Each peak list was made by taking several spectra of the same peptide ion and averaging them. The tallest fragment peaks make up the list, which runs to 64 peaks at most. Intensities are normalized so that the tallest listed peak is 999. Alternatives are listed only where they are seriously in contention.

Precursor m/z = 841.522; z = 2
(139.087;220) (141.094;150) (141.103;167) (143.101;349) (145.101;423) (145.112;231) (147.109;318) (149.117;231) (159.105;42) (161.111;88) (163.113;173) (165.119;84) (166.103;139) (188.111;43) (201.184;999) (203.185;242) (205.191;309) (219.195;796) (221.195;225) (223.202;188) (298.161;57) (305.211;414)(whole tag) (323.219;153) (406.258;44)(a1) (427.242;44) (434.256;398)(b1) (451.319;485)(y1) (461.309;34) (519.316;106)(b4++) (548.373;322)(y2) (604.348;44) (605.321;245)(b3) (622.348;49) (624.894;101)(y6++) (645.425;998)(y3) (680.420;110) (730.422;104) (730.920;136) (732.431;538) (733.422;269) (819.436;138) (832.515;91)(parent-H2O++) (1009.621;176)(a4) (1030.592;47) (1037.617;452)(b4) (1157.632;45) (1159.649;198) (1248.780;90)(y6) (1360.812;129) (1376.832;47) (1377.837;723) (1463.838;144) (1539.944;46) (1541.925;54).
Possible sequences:
1. [iTRAQ8plex]-EGNK[iTRAQ8plex]PPK[iTRAQ8plex] 99%
Mods: an iTRAQ 8-plex tag on the N-terminus, an iTRAQ 8-plex tag on K4 and an iTRAQ 8-plex tag on K7
Bond coverage: 5 of 6
Protein: Dual-action ribosomal maturation protein DarP (darP, P0A8X0)
Location: 160-166
Protein's organism: Escherichia coli

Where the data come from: The sample was obtained from Escherichia coli. Fragmentation used: HCD.